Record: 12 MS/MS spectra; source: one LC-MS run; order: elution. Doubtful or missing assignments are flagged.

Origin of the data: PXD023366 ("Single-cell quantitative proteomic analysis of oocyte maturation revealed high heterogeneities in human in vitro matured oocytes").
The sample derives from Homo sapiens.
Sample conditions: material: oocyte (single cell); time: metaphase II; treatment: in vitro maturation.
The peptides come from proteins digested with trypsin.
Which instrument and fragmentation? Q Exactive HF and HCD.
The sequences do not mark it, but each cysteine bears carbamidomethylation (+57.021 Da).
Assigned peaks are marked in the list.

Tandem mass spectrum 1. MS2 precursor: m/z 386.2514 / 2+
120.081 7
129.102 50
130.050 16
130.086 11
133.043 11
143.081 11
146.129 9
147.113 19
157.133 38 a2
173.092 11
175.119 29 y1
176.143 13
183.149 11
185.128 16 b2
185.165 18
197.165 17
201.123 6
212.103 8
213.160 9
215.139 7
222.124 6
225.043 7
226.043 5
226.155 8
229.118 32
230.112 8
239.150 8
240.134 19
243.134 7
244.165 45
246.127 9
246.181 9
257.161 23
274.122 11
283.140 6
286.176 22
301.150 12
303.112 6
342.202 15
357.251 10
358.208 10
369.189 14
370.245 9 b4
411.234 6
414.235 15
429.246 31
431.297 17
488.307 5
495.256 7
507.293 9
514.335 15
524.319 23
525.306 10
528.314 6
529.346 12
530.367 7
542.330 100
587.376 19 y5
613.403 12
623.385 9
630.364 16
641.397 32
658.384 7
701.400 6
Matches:
#1 ALGKARR, probability 0.40
#2 ALEVLVK, probability 0.05
Neutral mass: 770.488 Da
Apparently also in the isolation window: AACLLPK/2 at m/z 386.72, with b2 143.08, y1 147.11, y2 244.17, b3 303.11, y3 357.25, y5 630.36, y6 701.40

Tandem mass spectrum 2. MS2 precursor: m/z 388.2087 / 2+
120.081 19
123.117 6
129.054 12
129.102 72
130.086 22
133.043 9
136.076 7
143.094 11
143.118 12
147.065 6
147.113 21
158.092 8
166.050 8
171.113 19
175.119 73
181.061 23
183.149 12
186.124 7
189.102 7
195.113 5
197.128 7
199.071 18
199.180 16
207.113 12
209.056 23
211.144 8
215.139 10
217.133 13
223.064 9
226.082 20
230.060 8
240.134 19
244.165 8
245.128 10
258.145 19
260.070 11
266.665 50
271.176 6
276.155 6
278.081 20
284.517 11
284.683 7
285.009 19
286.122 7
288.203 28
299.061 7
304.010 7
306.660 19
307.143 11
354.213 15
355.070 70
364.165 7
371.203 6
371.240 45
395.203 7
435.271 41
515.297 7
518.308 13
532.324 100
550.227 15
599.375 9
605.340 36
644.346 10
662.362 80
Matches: no confident match
Neutral mass: 774.403 Da

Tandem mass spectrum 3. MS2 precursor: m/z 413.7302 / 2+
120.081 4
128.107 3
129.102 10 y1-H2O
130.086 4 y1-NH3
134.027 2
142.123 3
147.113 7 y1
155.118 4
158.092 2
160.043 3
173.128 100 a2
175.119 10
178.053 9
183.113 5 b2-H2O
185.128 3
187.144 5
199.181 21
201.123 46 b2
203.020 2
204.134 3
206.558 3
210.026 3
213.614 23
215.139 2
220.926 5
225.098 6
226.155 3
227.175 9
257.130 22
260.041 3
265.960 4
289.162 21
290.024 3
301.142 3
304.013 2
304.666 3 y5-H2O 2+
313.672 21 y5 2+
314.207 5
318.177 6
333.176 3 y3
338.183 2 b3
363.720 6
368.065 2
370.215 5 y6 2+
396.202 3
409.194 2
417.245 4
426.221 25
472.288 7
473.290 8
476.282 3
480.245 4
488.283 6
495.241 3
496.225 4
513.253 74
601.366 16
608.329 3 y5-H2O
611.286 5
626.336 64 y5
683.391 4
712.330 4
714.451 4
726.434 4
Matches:
#1 SIHRADK, probability 0.45
Neutral mass: 825.446 Da
Apparently also in the isolation window: ILLAVNGK/2 at m/z 414.27, with y2 204.13, b2 227.18, y3 318.18, y4 417.25, y5 488.28, y6 601.37, y7 714.45

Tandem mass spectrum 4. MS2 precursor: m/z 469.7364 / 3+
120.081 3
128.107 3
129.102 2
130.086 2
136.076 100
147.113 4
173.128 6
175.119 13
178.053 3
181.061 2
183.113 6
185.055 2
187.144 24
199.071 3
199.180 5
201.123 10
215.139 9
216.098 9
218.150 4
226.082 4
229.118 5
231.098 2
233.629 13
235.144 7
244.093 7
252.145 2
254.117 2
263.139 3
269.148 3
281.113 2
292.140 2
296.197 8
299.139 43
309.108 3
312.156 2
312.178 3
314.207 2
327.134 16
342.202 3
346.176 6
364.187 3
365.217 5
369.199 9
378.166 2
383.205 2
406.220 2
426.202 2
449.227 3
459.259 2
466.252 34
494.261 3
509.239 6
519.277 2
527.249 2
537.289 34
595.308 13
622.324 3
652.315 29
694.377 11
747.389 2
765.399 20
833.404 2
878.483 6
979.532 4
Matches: none found
Neutral mass: 1406.187 Da
Several fragments fit a peptide of similar m/z: YYVTIIDAPGHR/3 at m/z 468.91, with y1 175.12, y2 312.18, b2 327.13, y3 369.20, b3 426.20, y4 466.25, b4 527.25, y5 537.29, y6 652.32, y7 765.40, y8 878.48, y9 979.53

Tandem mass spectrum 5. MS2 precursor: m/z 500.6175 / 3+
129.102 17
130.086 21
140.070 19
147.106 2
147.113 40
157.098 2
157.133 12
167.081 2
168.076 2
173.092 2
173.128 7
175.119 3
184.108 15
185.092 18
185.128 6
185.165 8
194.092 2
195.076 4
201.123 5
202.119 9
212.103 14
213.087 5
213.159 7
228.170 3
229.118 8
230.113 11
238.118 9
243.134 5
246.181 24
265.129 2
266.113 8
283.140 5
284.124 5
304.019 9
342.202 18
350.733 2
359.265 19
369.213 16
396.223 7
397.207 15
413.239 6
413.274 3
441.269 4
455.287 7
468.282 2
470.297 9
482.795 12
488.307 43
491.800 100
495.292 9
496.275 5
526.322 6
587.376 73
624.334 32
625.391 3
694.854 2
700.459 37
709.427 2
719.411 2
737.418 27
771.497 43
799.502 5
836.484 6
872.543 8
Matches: no confident match
Neutral mass: 1498.831 Da

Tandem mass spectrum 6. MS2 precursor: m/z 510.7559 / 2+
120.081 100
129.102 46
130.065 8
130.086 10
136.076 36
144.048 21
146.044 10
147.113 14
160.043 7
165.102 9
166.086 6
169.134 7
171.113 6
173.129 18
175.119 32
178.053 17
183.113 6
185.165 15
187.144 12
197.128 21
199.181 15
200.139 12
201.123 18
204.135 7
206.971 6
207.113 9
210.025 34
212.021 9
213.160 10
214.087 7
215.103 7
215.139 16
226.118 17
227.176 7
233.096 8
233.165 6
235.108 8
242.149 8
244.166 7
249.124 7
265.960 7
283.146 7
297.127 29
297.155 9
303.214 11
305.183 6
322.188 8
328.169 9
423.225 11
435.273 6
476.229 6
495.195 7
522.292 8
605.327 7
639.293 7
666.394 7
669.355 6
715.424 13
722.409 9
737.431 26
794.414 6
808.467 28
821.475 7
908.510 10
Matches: no confident match
Neutral mass: 1019.497 Da
Several fragments fit a peptide of similar m/z: LSVTVVFEK/2 at m/z 511.30, with y1 147.11, b2 201.12, y3 423.23, y4 522.29, y6 722.41, y7 821.48, y8 908.51

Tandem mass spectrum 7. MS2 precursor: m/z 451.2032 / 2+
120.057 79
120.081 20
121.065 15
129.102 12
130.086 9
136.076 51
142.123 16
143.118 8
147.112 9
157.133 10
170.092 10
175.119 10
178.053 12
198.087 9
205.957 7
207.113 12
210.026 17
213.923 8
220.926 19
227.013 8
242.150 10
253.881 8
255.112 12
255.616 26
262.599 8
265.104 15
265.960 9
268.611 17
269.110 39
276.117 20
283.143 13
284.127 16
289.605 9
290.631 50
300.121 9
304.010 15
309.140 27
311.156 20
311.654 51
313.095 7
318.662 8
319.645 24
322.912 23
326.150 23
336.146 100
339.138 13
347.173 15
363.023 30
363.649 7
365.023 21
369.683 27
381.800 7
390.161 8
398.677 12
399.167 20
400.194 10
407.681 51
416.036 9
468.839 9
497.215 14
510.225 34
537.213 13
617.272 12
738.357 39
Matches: no confident match
Neutral mass: 900.392 Da

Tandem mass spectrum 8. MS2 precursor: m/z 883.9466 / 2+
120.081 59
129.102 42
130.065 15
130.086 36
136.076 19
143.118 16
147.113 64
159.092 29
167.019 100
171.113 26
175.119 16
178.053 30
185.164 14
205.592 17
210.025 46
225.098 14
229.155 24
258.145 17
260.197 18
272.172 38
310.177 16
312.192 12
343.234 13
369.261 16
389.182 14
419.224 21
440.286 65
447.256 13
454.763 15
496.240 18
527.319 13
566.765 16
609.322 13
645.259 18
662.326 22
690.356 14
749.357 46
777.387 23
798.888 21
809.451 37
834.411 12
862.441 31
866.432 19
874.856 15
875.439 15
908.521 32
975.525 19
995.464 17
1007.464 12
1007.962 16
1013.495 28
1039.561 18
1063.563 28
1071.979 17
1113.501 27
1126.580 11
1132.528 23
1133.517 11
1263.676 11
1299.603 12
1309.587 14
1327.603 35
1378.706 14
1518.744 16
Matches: no reliable match
Neutral mass: 1765.879 Da
Several fragments fit a peptide of similar m/z: LVRPEVDVMCTAFHDNEETFLK/3 at m/z 884.09, with y1 147.11, y2 260.20, b3 369.26, b7 809.45, b8 908.52, y8 995.46, b9 1039.56, y9 1132.53, b13 1518.74

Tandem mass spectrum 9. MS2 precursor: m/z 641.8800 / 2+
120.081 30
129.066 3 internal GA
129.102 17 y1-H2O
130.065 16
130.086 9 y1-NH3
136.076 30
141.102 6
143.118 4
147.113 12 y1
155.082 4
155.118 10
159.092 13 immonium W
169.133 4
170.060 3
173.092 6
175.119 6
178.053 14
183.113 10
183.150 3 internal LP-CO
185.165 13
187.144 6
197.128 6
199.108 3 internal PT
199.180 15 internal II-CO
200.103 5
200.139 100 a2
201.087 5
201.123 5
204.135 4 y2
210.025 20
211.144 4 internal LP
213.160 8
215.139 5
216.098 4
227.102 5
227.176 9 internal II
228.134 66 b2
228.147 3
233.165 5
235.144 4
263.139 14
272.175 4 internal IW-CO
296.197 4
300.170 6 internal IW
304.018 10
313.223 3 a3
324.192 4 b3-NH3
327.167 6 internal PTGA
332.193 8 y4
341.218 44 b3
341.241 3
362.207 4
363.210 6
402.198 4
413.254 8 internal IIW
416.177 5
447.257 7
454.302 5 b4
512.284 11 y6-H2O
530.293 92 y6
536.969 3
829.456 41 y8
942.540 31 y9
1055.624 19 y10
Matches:
#1 NIIIWLPTGAGK, probability 0.99
Chemical formula: C61H99N15O15
Monoisotopic mass: 1281.7445 Da
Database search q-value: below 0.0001
Organism: Homo sapiens
Neutral mass: 1281.745 Da

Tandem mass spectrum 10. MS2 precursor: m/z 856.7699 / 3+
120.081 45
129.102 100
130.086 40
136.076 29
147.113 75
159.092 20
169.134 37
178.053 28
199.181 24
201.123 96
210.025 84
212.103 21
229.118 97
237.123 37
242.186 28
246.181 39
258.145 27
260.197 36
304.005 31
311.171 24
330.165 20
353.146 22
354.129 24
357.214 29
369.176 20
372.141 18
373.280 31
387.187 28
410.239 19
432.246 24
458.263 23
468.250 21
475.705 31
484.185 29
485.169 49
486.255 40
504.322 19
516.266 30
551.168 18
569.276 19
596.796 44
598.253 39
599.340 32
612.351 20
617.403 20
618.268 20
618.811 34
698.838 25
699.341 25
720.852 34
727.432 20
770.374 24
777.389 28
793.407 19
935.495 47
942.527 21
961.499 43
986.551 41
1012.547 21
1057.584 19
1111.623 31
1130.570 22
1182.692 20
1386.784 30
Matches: no reliable match
Neutral mass: 2567.288 Da

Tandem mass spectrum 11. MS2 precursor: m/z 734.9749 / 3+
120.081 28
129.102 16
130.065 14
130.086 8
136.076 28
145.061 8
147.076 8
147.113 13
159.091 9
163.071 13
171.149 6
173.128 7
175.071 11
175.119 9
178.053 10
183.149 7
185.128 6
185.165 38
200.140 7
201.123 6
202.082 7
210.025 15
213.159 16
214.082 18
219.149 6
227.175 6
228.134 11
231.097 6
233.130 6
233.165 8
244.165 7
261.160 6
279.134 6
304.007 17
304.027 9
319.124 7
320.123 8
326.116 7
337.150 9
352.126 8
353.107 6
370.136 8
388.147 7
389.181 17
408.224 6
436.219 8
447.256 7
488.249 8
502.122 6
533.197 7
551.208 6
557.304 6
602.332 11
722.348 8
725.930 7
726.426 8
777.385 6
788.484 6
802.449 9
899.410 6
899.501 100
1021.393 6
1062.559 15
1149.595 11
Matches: unassigned
Neutral mass: 2201.903 Da

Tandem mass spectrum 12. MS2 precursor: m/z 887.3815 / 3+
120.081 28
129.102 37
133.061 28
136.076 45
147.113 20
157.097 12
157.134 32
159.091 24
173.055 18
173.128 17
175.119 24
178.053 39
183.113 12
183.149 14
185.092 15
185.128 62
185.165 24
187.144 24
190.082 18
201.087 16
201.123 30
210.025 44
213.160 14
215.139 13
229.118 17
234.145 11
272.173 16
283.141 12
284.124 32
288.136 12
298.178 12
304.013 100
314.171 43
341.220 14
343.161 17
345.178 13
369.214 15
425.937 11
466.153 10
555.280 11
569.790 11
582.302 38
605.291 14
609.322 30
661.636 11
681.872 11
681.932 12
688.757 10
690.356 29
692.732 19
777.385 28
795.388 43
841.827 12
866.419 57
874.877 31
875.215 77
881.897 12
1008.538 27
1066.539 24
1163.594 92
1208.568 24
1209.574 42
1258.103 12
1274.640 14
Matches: unassigned
Neutral mass: 2659.123 Da